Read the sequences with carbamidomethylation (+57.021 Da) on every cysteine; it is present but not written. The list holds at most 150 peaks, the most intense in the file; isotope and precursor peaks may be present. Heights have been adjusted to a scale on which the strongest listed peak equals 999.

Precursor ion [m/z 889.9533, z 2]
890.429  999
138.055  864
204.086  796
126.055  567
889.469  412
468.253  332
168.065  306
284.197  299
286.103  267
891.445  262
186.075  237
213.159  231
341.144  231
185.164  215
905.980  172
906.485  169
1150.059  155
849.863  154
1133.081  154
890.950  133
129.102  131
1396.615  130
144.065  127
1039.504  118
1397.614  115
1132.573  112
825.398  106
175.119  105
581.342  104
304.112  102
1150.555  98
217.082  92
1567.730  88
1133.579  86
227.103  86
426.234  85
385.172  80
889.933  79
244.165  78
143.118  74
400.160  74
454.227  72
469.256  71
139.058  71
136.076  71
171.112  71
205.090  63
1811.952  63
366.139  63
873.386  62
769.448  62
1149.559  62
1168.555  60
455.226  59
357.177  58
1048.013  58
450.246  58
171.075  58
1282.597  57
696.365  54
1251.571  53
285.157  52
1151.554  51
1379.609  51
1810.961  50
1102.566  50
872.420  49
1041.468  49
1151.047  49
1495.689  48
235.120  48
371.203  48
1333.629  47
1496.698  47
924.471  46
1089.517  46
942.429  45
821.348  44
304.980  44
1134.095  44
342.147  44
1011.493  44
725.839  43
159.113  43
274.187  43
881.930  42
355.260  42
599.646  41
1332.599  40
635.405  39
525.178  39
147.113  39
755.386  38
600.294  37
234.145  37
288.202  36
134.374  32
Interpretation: VIAVNNEDVEDLPHSK (prob. 0.99)
Error: +4.2 ppm | Bond coverage: 14 of 15 | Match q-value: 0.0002 | Observed mass: 1777.892 Da | Residues the ladder does not order: V1-I2
Interpreted peaks: y1+ = 147.11; y2+ = 234.15; y3+ = 371.20; y4+ = 468.25; y5+ = 581.34; y6+ = 696.37; y7+ = 825.40; y8+ = 924.47; y9+ = 1039.50; y10+ = 1168.56; y11+ = 1282.60; y12+ = 1396.62; y13+ = 1495.69; b2+ = 213.16; b3+ = 284.20; y1-H2O+ = 129.10; y4-H2O+ = 450.25; y8-NH3++ = 454.23; y12-NH3+ = 1379.61; a2+ = 185.16; internal AVN = 285.16; y4+ M+1 = 469.26; y12+ M+1 = 1397.61; y13+ M+1 = 1496.70

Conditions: Digested with trypsin. How were the spectra acquired? On Q Exactive HF-X, using HCD.